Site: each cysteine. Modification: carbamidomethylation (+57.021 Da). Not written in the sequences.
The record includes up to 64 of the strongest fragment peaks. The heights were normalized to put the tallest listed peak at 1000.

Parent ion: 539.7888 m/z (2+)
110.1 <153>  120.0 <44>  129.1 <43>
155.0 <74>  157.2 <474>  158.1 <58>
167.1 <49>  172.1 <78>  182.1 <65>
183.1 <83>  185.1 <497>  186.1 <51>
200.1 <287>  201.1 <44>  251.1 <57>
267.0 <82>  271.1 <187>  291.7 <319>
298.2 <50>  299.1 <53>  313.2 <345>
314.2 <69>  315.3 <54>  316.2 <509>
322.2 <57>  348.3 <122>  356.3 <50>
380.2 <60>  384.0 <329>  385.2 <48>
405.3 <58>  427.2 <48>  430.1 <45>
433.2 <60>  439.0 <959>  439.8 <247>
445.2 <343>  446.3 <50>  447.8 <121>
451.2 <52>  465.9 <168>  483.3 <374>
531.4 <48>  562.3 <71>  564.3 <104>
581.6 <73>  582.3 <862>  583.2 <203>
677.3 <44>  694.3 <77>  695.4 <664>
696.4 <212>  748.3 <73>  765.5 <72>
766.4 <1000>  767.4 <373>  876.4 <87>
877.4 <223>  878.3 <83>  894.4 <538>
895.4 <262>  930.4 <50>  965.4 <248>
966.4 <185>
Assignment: LAQALHEMR[Label:13C(6)15N(4)], confident
Modifications: a heavy SILAC label on R9
Elemental formula: C39[13C]6H77N11[15N]4O13S
Precursor mass error: +0.2 ppm
Matched intensity: 72%
Cleavages seen: 7 of 8
Source protein: Lamin-B1 (LMNB1, P20700)
Position in protein: 242-250
Taxon: Homo sapiens
Precursor neutral mass: 1077.563 Da
Residues whose order the peaks leave open: M8-R9
Marked peaks: 110.1: imm H | 157.2: a2 | 185.1: y1 or b2 | 291.7: y4(2+) | 298.2: y2-H2O | 299.1: y2-NH3 | 313.2: b3 | 316.2: y2 | 348.3: y5(2+) | 356.3: a4 | 384.0: y6(2+) | 427.2: y3-H2O | 445.2: y3 | 446.3: y3 13C | 447.8: y7(2+) or b8(2+) | 483.3: y8(2+) | 564.3: y4-H2O | 582.3: y4 | 583.2: y4 13C | 677.3: y5-H2O | 695.4: y5 | 696.4: y5 13C | 748.3: y6-H2O | 766.4: y6 | 767.4: y6 13C | 876.4: b8-H2O or y7-H2O | 877.4: b8-NH3 or y7-NH3 | 894.4: y7 | 895.4: y7 13C | 965.4: y8 | 966.4: y8 13C

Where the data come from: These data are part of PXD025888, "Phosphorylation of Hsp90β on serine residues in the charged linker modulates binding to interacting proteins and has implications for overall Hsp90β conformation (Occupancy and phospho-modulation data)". Species of origin: Homo sapiens. Which instrument? Orbitrap Fusion. Fragment masses are of low resolution, good to about 0.5 m/z.